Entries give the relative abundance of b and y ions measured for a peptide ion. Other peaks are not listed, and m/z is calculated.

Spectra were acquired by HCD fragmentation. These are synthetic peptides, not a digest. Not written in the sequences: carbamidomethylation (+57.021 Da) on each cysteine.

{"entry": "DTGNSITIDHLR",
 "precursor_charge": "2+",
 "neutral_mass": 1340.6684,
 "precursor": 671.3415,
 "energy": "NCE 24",
 "mz": [175.119,217.082,274.103,288.203,377.714,388.146,425.262,434.256,475.178,477.772,534.793,540.289,563.304,588.262,613.828,653.373,689.310,754.421,802.394,867.505,917.421,954.537,1054.480,1068.580,1125.601,1167.564],
 "i": [11,17,2,10,1,16,20,3,25,7,17,37,58,13,43,25,6,100,3,30,2,26,3,4,9,4],
 "label": ["y(1)","b(2)","b(3)","y(2)","y(6)(2+)","b(4)","y(3)","y(7)(2+)","b(5)","y(8)(2+)","y(9)(2+)","y(4)","y(10)(2+)","b(6)","y(11)(2+)","y(5)","b(7)","y(6)","b(8)","y(7)","b(9)","y(8)","b(10)","y(9)","y(10)","b(11)"]}

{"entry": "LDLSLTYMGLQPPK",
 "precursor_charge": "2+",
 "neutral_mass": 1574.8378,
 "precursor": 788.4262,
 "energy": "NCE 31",
 "mz": [147.113,229.118,244.166,341.218,342.202,429.234,467.247,469.277,542.318,582.361,639.382,643.366,770.423,933.486,994.491,1034.534,1107.575,1147.618,1234.650,1235.634,1347.734,1462.761],
 "i": [4,16,16,100,7,9,1,5,1,1,17,1,21,24,1,37,1,12,14,4,2,1],
 "label": ["y(1)","b(2)","y(2)","y(3)","b(3)","b(4)","y(8)(2+)","y(4)","b(5)","y(5)","y(6)","b(6)","y(7)","y(8)","b(9)","y(9)","b(10)","y(10)","y(11)","b(11)","y(12)","y(13)"]}

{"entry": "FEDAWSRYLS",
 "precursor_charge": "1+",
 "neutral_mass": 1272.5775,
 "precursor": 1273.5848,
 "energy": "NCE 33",
 "mz": [277.118,392.145,463.182,625.330,649.262,882.447,892.395,997.474,1055.458,1168.542],
 "i": [8,23,17,8,7,100,24,24,9,13],
 "label": ["b(2)","b(3)","b(4)","y(5)","b(5)","y(7)","b(7)","y(8)","b(8)","b(9)"]}

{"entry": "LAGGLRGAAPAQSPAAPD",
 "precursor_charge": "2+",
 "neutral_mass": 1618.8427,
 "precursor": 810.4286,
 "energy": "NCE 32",
 "mz": [185.128,231.098,299.171,302.135,412.255,432.756,468.275,470.225,532.304,557.257,568.357,575.820,624.346,625.378,659.865,695.383,696.415,767.452,853.405,864.505,935.542,1063.601,1150.633,1318.723,1389.760],
 "i": [1,100,2,13,1,1,2,16,8,3,2,16,5,1,9,3,5,29,3,1,11,23,34,7,42],
 "label": ["b(2)","y(2)","b(4)","y(3)","b(5)","b(10)(2+)","b(11)(2+)","y(5)","b(12)(2+)","y(6)","b(6)","b(13)(2+)","b(14)(2+)","b(7)","b(15)(2+)","b(16)(2+)","b(8)","b(9)","y(9)","b(10)","b(11)","b(12)","b(13)","b(15)","b(16)"]}

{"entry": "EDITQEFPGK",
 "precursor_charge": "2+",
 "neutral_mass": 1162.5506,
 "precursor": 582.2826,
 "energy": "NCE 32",
 "mz": [147.113,204.134,245.077,301.187,353.182,358.161,403.706,448.255,459.209,577.298,587.267,705.357,716.310,806.404,919.488,1034.515],
 "i": [7,14,34,100,1,4,5,26,2,23,2,17,2,47,9,3],
 "label": ["y(1)","y(2)","b(2)","y(3)","y(6)(2+)","b(3)","y(7)(2+)","y(4)","b(4)","y(5)","b(5)","y(6)","b(6)","y(7)","y(8)","y(9)"]}

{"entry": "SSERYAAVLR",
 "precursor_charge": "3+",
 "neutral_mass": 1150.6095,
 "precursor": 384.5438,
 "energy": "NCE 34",
 "mz": [175.119,288.203,387.271,424.759,458.309,460.215,489.280,529.346,532.796,692.409],
 "i": [100,18,21,16,21,9,27,16,39,11],
 "label": ["y(1)","y(2)","y(3)","y(7)(2+)","y(4)","b(4)","y(8)(2+)","y(5)","y(9)(2+)","y(6)"]}

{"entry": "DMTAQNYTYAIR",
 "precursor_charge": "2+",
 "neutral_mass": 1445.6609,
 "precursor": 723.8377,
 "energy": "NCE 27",
 "mz": [175.119,247.075,288.203,348.122,359.240,419.159,514.762,522.303,547.218,550.280,600.804,623.351,661.261,786.414,824.324,900.457,1028.516,1099.553,1200.601],
 "i": [28,42,14,38,24,10,14,24,5,4,8,48,5,45,6,100,95,58,36],
 "label": ["y(1)","b(2)","y(2)","b(3)","y(3)","b(4)","y(8)(2+)","y(4)","b(5)","y(9)(2+)","y(10)(2+)","y(5)","b(6)","y(6)","b(7)","y(7)","y(8)","y(9)","y(10)"]}

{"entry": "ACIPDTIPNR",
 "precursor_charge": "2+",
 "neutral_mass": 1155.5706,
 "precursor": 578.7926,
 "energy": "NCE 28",
 "mz": [175.119,232.075,289.162,345.159,386.215,406.717,442.212,463.259,499.299,543.274,600.346,658.286,715.373,771.371,812.426,868.423,925.510],
 "i": [1,50,1,13,9,13,1,8,1,1,8,1,3,1,100,1,10],
 "label": ["y(1)","b(2)","y(2)","b(3)","y(3)","y(7)(2+)","b(4)","y(8)(2+)","y(4)","y(9)(2+)","y(5)","b(6)","y(6)","b(7)","y(7)","b(8)","y(8)"]}

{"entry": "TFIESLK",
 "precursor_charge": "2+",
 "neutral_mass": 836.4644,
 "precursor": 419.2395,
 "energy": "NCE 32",
 "mz": [147.113,249.123,260.197,295.181,347.229,362.207,368.716,476.271,589.356,736.424],
 "i": [19,36,14,1,32,1,5,48,100,25],
 "label": ["y(1)","b(2)","y(2)","y(5)(2+)","y(3)","b(3)","y(6)(2+)","y(4)","y(5)","y(6)"]}

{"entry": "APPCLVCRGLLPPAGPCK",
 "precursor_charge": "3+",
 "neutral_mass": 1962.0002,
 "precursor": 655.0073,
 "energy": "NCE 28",
 "mz": [147.113,169.097,266.150,315.157,363.684,404.196,420.226,461.218,506.247,532.255,539.265,562.789,583.329,619.331,629.308,638.333,663.344,712.879,726.360,769.421,780.413,839.444,849.436,897.962,946.489,1009.550,1124.570,1237.654,1334.707],
 "i": [3,15,1,1,9,2,1,3,1,1,1,5,1,6,4,1,2,4,23,4,1,2,7,100,2,1,1,3,1],
 "label": ["y(1)","b(2)","b(3)","y(6)(2+)","y(7)(2+)","y(3)","y(8)(2+)","y(4)","b(9)(2+)","y(5)","b(5)","b(10)(2+)","y(11)(2+)","b(11)(2+)","y(6)","b(6)","y(12)(2+)","y(13)(2+)","y(7)","y(14)(2+)","b(15)(2+)","y(8)","y(15)(2+)","y(16)(2+)","y(17)(2+)","y(10)","b(10)","b(11)","b(12)"]}

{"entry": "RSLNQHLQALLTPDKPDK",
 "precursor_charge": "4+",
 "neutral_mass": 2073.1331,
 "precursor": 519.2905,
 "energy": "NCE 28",
 "mz": [147.113,300.167,326.514,350.187,350.193,359.193,368.696,387.888,400.711,409.231,425.238,425.582,457.253,459.265,487.287,489.267,513.795,524.786,549.314,581.328,599.326,602.314,611.007,613.343,637.870,643.350,669.885,688.394,699.367,736.385,800.415,849.469,913.499],
 "i": [8,1,1,47,47,10,8,1,10,2,7,1,1,12,9,20,1,93,1,100,6,7,2,3,44,10,3,9,65,3,10,2,3],
 "label": ["y(1)","b(5)(2+)","b(8)(3+)","y(6)(2+)","b(9)(3+)","y(3)","b(6)(2+)","b(10)(3+)","y(7)(2+)","y(11)(3+)","b(7)(2+)","b(11)(3+)","y(8)(2+)","b(12)(3+)","y(4)","b(8)(2+)","y(9)(2+)","b(9)(2+)","y(10)(2+)","b(10)(2+)","b(5)","y(5)","y(16)(3+)","y(11)(2+)","b(11)(2+)","b(17)(3+)","y(12)(2+)","b(12)(2+)","y(6)","b(6)","y(7)","b(7)","y(8)"]}

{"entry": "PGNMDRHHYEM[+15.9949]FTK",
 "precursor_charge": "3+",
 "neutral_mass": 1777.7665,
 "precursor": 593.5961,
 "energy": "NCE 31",
 "mz": [147.113,155.081,248.160,269.124,336.150,336.157,395.229,404.680,473.209,486.218,515.192,554.741,554.748,619.262,632.798,671.293,671.307,690.312,692.780,755.832,766.314,808.352,812.853,816.838,834.370,841.364,945.411,971.429,1108.474,1108.488],
 "i": [41,26,19,15,3,3,9,6,34,32,14,23,23,32,22,21,21,7,37,12,15,45,30,8,23,100,10,7,5,5],
 "label": ["y(1)","b(2)","y(2)","b(3)","b(6)(2+)","y(5)(2+)","y(3)","b(7)(2+)","b(8)(2+)","y(7)(2+)","b(5)","b(9)(2+)","y(8)(2+)","b(10)(2+)","y(9)(2+)","b(6)","y(5)","y(10)(2+)","b(11)(2+)","y(11)(2+)","b(12)(2+)","b(7)","y(12)(2+)","b(13)(2+)","y(6)","y(13)(2+)","b(8)","y(7)","b(9)","y(8)"]}

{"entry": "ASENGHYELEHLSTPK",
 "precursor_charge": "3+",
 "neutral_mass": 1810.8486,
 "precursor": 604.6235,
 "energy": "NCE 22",
 "mz": [147.113,159.076,244.166,288.119,341.698,345.213,402.162,406.219,432.245,444.678,462.761,501.220,527.282,545.329,565.741,596.242,608.814,634.271,677.344,682.388,690.813,705.854,734.329,762.876,784.852,811.431,827.397,870.913,888.348,924.515,1001.432,1130.475],
 "i": [9,30,19,8,32,5,9,7,14,4,23,5,4,31,9,14,23,37,31,19,20,46,6,99,17,6,100,35,12,5,6,11],
 "label": ["y(1)","b(2)","y(2)","b(3)","y(6)(2+)","y(3)","b(4)","y(7)(2+)","y(4)","b(8)(2+)","y(8)(2+)","b(9)(2+)","y(9)(2+)","y(5)","b(10)(2+)","b(6)","y(10)(2+)","b(11)(2+)","y(11)(2+)","y(6)","b(12)(2+)","y(12)(2+)","b(13)(2+)","y(13)(2+)","b(14)(2+)","y(7)","y(14)(2+)","y(15)(2+)","b(8)","y(8)","b(9)","b(10)"]}